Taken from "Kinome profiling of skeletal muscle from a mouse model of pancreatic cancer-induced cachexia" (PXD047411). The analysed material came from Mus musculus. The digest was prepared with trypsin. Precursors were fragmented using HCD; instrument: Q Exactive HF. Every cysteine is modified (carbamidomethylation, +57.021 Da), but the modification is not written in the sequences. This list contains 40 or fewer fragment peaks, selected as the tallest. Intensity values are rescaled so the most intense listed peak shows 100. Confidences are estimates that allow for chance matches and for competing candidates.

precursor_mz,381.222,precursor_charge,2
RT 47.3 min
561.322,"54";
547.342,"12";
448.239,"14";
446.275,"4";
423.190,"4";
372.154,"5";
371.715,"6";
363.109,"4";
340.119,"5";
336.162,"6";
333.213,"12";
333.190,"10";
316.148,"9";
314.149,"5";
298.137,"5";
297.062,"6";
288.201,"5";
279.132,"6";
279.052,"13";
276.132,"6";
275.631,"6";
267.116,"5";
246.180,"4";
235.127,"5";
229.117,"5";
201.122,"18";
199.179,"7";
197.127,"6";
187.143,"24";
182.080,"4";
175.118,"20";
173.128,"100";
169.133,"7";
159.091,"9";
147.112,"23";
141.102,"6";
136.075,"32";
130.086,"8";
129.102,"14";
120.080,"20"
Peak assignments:
147.112  y1
246.180  y2
333.213  y3
448.239  y4
561.322  y5
201.122  b2
129.102  y1-H2O
130.086  y1-NH3
173.128  a2
229.117  LD internal
298.137  LDS-H2O internal
316.148  LDS internal
Sequences that fit:
#1 SLLDSVK	99%
Modifications: none | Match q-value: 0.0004 | Species: Mus musculus | Neutral mass: 760.429 Da